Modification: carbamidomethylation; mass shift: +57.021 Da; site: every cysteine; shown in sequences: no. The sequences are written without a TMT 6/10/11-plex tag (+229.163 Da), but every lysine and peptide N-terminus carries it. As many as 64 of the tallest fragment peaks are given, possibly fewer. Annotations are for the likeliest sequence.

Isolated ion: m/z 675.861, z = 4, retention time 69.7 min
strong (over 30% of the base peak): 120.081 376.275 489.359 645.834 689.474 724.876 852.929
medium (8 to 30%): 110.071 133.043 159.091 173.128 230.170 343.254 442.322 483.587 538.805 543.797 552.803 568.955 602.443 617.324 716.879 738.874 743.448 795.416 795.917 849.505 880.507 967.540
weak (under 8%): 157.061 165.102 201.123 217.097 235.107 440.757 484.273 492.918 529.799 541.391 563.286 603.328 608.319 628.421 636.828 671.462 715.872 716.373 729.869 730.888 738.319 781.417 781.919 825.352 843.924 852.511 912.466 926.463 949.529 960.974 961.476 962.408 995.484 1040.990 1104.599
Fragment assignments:
376.28 → y1 +K
489.36 → y2 +I
602.44 → y3 +L
689.47 → y4 +S
849.51 → y5 +C
343.25 → b1 +L
442.32 → b2 +V
541.39 → b3 +V
628.42 → b4 +S
743.45 → b5 +D
880.51 → b6 +H
440.76 → b6++
967.54 → b7 +S
484.27 → b7++
1104.60 → b8 +H
552.80 → b8++
617.32 → b9++ +E
645.83 → b10++ +G
738.87 → b11++ +W
492.92 → b11+++
795.42 → b12++ +L
852.93 → b13++ +D
568.96 → b13+++
926.46 → b14++ +F
671.46 → y4-H2O
949.53 → b7-H2O
543.80 → b8-H2O++
608.32 → b9-H2O++
636.83 → b10-H2O++
729.87 → b11-H2O++
843.92 → b13-H2O++
1040.99 → b16-H2O++
852.51 → a6
173.13 → SL-CO internal
201.12 → SL internal
110.07 → Imm-H
120.08 → Imm-F
133.04 → Imm-C(cam)
159.09 → Imm-W
230.17 → intact tag
795.92 → b12++ iso1
Call: LVVSDHSHEGWLDFCSLIK [very high, 99%]
Modified residues: only the fixed ones
Molecular formula: C117[13C]8H192N28[15N]2O34S
Theoretical neutral mass: 2699.4147 Da
Explained intensity: 83%
Bond coverage: 18 of 18
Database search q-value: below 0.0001
Precursor neutral mass: 2699.415 Da
Residues the ladder does not order: none

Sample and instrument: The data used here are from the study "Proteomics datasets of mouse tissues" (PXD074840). The sample under study is from Mus musculus. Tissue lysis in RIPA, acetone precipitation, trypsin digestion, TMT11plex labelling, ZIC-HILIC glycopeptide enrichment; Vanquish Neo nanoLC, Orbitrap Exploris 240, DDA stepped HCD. Enzymatic digestion was performed using trypsin. Instrument and fragmentation method: Orbitrap Exploris 240, HCD.